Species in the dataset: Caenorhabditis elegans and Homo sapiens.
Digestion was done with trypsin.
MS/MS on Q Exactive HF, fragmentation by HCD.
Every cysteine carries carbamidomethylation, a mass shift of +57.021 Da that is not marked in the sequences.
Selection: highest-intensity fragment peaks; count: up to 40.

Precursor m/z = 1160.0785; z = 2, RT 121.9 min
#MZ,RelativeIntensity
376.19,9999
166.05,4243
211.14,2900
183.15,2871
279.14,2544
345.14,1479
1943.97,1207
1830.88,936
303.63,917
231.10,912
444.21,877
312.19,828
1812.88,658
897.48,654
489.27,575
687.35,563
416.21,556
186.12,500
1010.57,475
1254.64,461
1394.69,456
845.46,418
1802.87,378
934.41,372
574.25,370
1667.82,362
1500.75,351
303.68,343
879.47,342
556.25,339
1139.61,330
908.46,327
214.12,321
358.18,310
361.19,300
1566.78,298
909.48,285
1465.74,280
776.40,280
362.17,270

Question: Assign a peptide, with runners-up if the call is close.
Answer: TENVFVDEPLIHATTYIPLM(+15.99) 99%

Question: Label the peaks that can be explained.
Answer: 376.19 = y3; 166.05 = y1; 211.14 = int PL; 183.15 = int PL-CO; 279.14 = y2; 345.14 = b3; 1943.97 = b17; 1830.88 = b16; 231.10 = b2; 444.21 = b4; 312.19 = y3-CH4SO; 1812.88 = b16-H2O; 489.27 = y4; 416.21 = a4; 186.12 = int NV-CO; 1394.69 = b12; 934.41 = b8; 574.25 = b5-NH3; 1667.82 = b15; 214.12 = int NV; 358.18 = y3-H2O; 361.19 = int NVF; 1566.78 = b14; 1465.74 = b13; 362.17 = int FVD

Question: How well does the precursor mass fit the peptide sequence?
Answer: Calculation gives m/z 1160.0825, hence an error of -3.4 ppm.

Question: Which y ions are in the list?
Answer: y1, y2, y3 and y4.

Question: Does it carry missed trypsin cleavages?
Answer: None.